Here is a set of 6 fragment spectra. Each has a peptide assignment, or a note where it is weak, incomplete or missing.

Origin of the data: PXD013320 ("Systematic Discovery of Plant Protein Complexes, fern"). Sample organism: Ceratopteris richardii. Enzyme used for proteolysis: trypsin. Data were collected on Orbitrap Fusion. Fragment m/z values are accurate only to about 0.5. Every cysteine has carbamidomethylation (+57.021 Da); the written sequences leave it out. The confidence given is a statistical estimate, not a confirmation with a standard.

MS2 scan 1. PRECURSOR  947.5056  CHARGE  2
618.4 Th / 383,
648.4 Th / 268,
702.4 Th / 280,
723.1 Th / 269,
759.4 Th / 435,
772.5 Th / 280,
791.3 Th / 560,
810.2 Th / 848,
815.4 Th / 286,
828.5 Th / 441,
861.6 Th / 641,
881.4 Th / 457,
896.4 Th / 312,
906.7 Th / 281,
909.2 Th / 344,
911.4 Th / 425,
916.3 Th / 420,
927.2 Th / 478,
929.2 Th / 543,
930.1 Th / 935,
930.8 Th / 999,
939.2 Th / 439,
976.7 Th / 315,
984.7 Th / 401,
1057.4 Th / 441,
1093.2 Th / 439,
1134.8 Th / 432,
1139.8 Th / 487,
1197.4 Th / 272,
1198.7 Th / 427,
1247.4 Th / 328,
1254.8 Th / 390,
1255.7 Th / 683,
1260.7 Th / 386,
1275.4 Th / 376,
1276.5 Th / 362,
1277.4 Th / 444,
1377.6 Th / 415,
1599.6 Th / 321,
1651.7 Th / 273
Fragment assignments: b7 810.2 | y8 896.4 | b8 911.4 | y11 1197.4 | y12 1254.8
Hits: {"(ac)-MEHSLGLTSPLESILPK": "90%"}
Elemental formula: C84H140N20O27S
Intensity explained: 13%
Observed mass: 1892.997 Da

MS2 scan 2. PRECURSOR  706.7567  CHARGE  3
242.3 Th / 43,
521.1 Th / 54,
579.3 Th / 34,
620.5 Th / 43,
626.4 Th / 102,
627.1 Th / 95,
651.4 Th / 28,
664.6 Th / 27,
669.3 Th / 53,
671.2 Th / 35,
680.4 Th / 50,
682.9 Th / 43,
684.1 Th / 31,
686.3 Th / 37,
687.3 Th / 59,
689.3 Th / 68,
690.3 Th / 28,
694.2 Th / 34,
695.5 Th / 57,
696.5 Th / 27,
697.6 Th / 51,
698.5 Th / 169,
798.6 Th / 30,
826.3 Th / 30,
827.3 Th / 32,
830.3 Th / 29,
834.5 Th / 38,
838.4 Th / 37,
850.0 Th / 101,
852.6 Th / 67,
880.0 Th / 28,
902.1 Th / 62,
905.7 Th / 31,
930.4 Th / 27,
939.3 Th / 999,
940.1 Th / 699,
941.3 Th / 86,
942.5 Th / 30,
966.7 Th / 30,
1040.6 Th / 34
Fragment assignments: b2 242.3 | y10^2+ 521.1 | y18^3+ 626.4 | y18^2+ 939.3 | y10 1040.6
Hits: {"LKPLAIELSLPQSLDGKPAK": "90%"}
Elemental formula: C97H168N24O28
Intensity explained: 35%
Observed mass: 2117.248 Da

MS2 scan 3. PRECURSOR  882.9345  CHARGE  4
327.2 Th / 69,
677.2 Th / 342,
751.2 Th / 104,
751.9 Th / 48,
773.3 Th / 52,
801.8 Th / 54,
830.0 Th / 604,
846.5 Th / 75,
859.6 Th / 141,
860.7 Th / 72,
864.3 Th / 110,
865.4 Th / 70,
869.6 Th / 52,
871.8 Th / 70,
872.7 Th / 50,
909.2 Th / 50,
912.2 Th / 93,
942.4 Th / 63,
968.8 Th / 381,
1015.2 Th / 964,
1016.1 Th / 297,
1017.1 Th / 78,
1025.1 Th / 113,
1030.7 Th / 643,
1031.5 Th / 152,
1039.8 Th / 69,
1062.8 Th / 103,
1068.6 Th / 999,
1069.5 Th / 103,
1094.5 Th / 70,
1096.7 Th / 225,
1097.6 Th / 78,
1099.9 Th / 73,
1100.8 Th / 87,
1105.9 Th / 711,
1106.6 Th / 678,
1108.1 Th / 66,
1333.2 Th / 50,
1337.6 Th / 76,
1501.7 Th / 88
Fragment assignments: b3 327.2 | y19^3+ 677.2 | b13^2+ 751.2 | y16^2+ 859.6 | y17^2+ 909.2 | y27^3+ 968.8 | y19^2+ 1015.2 | y28^3+ 1030.7 | y29^3+ 1068.6 | b20-18^2+ 1094.5 | y20^2+ 1096.7 | y30^3+ 1105.9 | b12 1337.6
Hits: {"NVIIWGNHSSTQYPDVSHAVVETEHGEQPVAK": "90%"}
Elemental formula: C155H234N44O51
Intensity explained: 58%
Observed mass: 3527.709 Da

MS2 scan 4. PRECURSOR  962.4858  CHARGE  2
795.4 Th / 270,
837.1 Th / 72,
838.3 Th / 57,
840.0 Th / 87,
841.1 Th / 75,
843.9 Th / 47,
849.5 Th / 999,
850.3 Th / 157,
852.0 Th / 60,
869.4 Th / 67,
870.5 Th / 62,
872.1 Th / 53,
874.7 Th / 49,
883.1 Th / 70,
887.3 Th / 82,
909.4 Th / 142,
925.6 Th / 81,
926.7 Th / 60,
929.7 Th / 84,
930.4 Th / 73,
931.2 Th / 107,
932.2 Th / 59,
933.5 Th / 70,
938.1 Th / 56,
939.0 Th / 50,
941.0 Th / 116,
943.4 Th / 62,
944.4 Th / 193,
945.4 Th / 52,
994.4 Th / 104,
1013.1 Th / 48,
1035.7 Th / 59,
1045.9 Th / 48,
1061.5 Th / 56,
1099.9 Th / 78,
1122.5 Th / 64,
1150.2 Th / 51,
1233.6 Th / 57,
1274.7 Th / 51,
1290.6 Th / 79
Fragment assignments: y16^2+ 849.5 | b8 930.4 | y10 994.4 | y11 1122.5
Hits: {"IIPSFMIQGGDFTLGDGR": "60%"}
Observed mass: 1922.957 Da

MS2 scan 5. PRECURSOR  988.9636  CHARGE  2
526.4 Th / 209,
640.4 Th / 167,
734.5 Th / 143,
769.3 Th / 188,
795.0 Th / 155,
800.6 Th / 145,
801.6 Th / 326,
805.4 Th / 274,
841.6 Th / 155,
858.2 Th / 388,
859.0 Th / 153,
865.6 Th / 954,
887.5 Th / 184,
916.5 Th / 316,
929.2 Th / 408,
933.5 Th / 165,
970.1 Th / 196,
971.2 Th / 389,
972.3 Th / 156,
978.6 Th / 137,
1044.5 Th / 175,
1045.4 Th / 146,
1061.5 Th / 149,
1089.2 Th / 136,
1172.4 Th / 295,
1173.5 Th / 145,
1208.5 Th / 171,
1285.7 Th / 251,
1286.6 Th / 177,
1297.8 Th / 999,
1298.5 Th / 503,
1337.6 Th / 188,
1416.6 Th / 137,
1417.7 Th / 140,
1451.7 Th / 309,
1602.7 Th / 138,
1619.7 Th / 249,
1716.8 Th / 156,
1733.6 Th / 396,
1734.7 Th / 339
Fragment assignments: y5 526.4 | y6 640.4 | y7 769.3 | b7 805.4 | y8 916.5 | b8 933.5 | y9 1044.5 | y9 isotope 1045.4 | b9 1061.5 | y10 1172.4 | y10 isotope 1173.5 | b10 1208.5 | y11 1285.7 | y11 isotope 1286.6 | b11 1337.6 | y12 1416.6 | y12 isotope 1417.7 | b12 1451.7 | b14-17 1602.7 | b14 1619.7 | b15-17 1716.8
Hits: {"DPNAYMLQQFENPANPK": "99%"}
Elemental formula: C87H129N23O28S
Intensity explained: 40%
Observed mass: 1975.913 Da

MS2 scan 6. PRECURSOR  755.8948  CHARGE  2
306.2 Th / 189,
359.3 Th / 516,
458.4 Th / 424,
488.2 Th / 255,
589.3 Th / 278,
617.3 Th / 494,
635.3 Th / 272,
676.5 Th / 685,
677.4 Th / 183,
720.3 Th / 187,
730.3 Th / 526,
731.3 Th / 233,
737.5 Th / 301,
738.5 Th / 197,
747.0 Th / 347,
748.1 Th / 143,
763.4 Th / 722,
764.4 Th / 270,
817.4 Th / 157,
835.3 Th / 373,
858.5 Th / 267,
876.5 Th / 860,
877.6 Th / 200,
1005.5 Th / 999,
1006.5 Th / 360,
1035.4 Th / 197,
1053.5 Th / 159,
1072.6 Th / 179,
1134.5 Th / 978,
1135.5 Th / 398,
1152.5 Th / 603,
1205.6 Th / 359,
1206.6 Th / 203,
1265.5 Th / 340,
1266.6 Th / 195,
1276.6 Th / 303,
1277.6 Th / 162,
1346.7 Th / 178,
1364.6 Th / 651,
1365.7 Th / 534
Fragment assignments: b3 306.2 | y3 359.3 | y4 458.4 | b5-18 488.2 | y5 589.3 | b6-18 617.3 | b6 635.3 | y6 676.5 | y6 isotope 677.4 | a7 720.3 | b7-18 730.3 | b7-18 isotope 731.3 | precursor-18^2+ 747.0 | y7 763.4 | y7 isotope 764.4 | b8-18 817.4 | b8 835.3 | y8-18 858.5 | y8 876.5 | y8 isotope 877.6 | y9 1005.5 | y9 isotope 1006.5 | b10-18 1035.4 | b10 1053.5 | y10 1134.5 | y10 isotope 1135.5 | b11 1152.5 | y11 1205.6 | y11 isotope 1206.6 | b12 1265.5 | b12 isotope 1266.6 | y12 1276.6 | y12 isotope 1277.6 | b13-18 1346.7 | b13 1364.6 | b13 isotope 1365.7
Hits: {"SFAAEEISSMVLVK": "99%"}
Elemental formula: C67H111N15O22S
Intensity explained: 94%
Observed mass: 1509.775 Da